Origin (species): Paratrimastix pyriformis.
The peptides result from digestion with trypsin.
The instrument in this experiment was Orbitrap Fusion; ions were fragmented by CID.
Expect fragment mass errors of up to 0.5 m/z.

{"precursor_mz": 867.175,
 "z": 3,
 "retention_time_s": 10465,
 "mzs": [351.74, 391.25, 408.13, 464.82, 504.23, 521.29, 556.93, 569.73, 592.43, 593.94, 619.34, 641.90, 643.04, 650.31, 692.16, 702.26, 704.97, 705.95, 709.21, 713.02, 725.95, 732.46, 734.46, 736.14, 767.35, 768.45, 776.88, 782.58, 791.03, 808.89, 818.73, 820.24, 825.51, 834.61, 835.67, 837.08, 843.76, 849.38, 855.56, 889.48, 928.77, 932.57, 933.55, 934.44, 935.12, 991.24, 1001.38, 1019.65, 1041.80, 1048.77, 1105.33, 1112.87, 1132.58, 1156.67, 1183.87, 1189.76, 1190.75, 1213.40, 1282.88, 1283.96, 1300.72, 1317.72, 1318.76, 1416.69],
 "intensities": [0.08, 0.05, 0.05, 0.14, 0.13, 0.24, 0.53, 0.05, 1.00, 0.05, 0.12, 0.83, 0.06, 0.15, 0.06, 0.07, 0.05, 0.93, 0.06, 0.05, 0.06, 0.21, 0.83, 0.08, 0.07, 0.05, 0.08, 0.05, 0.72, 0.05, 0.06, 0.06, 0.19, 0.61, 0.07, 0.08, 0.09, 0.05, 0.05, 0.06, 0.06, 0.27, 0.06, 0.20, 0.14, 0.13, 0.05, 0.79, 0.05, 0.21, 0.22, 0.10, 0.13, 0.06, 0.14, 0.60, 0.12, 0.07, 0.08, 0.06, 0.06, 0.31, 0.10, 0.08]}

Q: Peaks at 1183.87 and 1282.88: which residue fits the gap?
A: Subtraction gives 99.01, which matches the residue mass of valine (V) (99.07).

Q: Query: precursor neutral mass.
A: 2598.503 Da, obtained as 3 × (m/z − 1.00728).

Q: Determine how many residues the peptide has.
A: 20 amino acid residues.

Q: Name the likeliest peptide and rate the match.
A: (+229.16)-K(+229.16)DLLLAAVQGISAELDLTDR
Chance of being right: 99%
Other possibilities: none close

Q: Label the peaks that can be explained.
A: 391.25 y(3), 504.23 y(4), 619.34 y(5), 732.46 y(6), 932.57 y(8), 1019.65 y(9), 1132.58 y(10), 1189.76 y(11), 1317.72 y(12), 1416.69 y(13), 709.21 y(13)^2+, 351.74 b(2)^2+, 928.77 b(4), 464.82 b(4)^2+, 1041.80 b(5), 521.29 b(5)^2+, 1112.87 b(6), 556.93 b(6)^2+, 1183.87 b(7), 592.43 b(7)^2+, 1282.88 b(8), 641.90 b(8)^2+, 705.95 b(9)^2+, 734.46 b(10)^2+, 791.03 b(11)^2+, 834.61 b(12)^2+, 934.44 b(14)^2+, 991.24 b(15)^2+, 1048.77 b(16)^2+, 1105.33 b(17)^2+, 1213.40 b(19)^2+, 1300.72 y(12)-NH3, 650.31 y(12)-H2O^2+, 825.51 b(12)-H2O^2+, 933.55 y(8) 13C, 1190.75 y(11) 13C, 1283.96 b(8) 13C, 1318.76 y(12) 13C

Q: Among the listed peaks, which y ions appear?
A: y3, y4, y5, y6, y8, y9, y10, y11, y12 and y13.

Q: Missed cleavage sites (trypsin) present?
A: Cleavage was missed after K1, for a total of 1.

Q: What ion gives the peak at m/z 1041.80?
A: The ion observed at m/z 1041.80 is b(5). It represents the first 5 residues (KDLLL), charge 1+.